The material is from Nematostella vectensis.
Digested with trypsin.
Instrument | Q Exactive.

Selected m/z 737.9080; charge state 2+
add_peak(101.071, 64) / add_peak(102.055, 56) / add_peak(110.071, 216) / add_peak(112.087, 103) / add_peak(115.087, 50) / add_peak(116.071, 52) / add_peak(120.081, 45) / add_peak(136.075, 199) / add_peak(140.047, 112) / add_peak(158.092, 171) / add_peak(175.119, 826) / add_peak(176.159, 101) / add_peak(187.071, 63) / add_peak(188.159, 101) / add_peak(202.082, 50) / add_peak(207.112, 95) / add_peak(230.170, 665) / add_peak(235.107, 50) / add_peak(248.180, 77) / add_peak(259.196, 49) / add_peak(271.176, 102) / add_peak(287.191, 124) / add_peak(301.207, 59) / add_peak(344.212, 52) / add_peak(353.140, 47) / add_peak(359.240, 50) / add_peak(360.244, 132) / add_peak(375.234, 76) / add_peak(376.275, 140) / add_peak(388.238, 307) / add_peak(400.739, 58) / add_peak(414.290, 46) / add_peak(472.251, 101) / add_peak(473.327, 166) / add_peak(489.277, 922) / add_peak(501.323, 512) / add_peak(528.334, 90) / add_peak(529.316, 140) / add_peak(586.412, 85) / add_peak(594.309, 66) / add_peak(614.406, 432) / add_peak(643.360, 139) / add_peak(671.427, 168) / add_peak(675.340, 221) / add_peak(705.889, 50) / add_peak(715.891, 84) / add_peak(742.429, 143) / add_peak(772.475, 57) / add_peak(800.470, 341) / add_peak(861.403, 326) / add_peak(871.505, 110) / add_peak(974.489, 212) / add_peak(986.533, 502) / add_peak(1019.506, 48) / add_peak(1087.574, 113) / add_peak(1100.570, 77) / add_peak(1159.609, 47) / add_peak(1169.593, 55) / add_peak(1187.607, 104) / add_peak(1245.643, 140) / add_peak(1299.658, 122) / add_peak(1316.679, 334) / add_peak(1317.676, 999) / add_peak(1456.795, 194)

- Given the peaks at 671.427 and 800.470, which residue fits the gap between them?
  Subtraction gives 129.043, which matches the residue mass of glutamate (E) (129.043).

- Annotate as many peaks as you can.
  y4 = 489.277, y1 = 175.119, tag ion = 230.170, b3 = 501.323, b8 = 986.533, b4 = 614.406, b6 = 800.470, y8 = 861.403, b2 = 388.238, y6 = 675.340, y9 = 974.489, y1-NH3 = 158.092, b5 = 671.427, a3 = 473.327, a2 = 360.244, b1 = 287.191, y10 = 1087.574, b7 = 871.505, b10 = 1187.607, immonium R-NH3 = 112.087, y2-NH3 = 271.176, y4-NH3 = 472.251, a4 = 586.412, b9 = 1100.570, y3 = 375.234, internal-GE = 187.071, a6 = 772.475, immonium E = 102.055, b10-H2O = 1169.593, internal-NS = 202.082, a1 = 259.196, a10 = 1159.609

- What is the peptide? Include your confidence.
  #1 [TMT6plex]-GTLIGEADNSLR (secure, 99%)

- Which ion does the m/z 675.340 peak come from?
  The ion at m/z 675.340 is y6, corresponding to the last 6 residues (ADNSLR), charge 1+.

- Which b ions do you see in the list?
  b1, b2, b3, b4, b5, b6, b7, b8, b9 and b10.

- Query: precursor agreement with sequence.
  m/z calculated: 737.9068. Resulting error: +1.7 ppm.

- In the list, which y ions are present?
  y1, y3, y4, y6, y8, y9 and y10.